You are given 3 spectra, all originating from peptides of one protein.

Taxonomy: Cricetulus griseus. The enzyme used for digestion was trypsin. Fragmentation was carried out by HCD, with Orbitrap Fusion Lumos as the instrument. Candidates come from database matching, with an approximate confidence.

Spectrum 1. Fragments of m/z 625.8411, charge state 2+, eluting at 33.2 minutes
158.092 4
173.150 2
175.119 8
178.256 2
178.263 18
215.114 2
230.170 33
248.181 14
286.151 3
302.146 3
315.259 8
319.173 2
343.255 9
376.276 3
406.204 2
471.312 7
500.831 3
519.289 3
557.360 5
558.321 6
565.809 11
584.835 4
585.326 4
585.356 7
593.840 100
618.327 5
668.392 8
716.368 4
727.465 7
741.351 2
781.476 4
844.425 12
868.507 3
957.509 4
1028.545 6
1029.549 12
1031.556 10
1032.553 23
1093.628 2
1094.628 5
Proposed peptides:
1. [TMT6plex]-IQNM[Oxidation]ISSGR, confident
Labelled peaks: 175.12 is y1, 319.17 is y3, 406.20 is y4, 519.29 is y5, 343.26 is b1, 471.31 is b2, 585.36 is b3, 158.09 is y1-NH3, 215.11 is y2-NH3, 302.15 is y3-NH3, 716.37 is y7-CH4SO, 844.43 is y8-CH4SO, 668.39 is b4-CH4SO, 781.48 is b5-CH4SO, 868.51 is b6-CH4SO, 315.26 is a1, 557.36 is a3, 593.84 is precursor-CH4SO++, 230.17 is tag ion

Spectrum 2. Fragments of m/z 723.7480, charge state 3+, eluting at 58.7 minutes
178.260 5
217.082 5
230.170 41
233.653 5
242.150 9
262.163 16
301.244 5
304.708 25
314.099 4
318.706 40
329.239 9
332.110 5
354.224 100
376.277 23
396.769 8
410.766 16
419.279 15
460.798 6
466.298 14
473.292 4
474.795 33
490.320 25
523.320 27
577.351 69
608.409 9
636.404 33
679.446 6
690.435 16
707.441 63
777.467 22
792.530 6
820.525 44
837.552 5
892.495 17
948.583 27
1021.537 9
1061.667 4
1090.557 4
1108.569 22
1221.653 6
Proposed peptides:
1. [TMT6plex]-VHGLALQISEDSLSNK[TMT6plex], confident
Labelled peaks: 376.28 is y1, 490.32 is y2, 577.35 is y3, 690.44 is y4, 777.47 is y5, 892.50 is y6, 1021.54 is y7, 1108.57 is y8, 1221.65 is y9, 329.24 is b1, 466.30 is b2, 233.65 is b2++, 523.32 is b3, 262.16 is b3++, 636.40 is b4, 318.71 is b4++, 707.44 is b5, 354.22 is b5++, 820.53 is b6, 410.77 is b6++, 948.58 is b7, 474.80 is b7++, 1061.67 is b8, 473.29 is y2-NH3, 1090.56 is y8-H2O, 301.24 is a1, 608.41 is a4, 679.45 is a5, 792.53 is a6, 217.08 is internal-SE, 242.15 is internal-LQ, 314.10 is internal-SED-H2O, 332.11 is internal-SED, 230.17 is tag ion

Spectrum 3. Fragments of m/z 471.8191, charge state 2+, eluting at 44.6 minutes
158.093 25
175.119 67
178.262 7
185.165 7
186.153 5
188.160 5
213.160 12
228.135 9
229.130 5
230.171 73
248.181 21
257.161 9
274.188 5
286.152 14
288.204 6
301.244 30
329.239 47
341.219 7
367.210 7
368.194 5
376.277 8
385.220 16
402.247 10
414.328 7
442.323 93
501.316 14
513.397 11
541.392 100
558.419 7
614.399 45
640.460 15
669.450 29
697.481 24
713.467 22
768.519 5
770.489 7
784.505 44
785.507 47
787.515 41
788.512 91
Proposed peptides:
1. [TMT6plex]-VLVVGAR, confident
Labelled peaks: 175.12 is y1, 402.25 is y4, 501.32 is y5, 614.40 is y6, 329.24 is b1, 442.32 is b2, 541.39 is b3, 640.46 is b4, 697.48 is b5, 768.52 is b6, 158.09 is y1-NH3, 229.13 is y2-NH3, 286.15 is y3-NH3, 385.22 is y4-NH3, 301.24 is a1, 414.33 is a2, 513.40 is a3, 185.17 is internal-LV-CO, 213.16 is internal-LV, 228.14 is internal-VGA, 230.17 is tag ion

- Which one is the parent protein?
  Monofunctional C1-tetrahydrofolate synthase, mitochondrial (Mthfd1l, G3GU10).

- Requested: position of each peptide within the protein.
  VHGLALQISEDSLSNK (150-165), VLVVGAR (220-226), IQNMISSGR (324-332).

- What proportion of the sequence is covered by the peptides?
  Of 975 residues, they cover 32 (3%).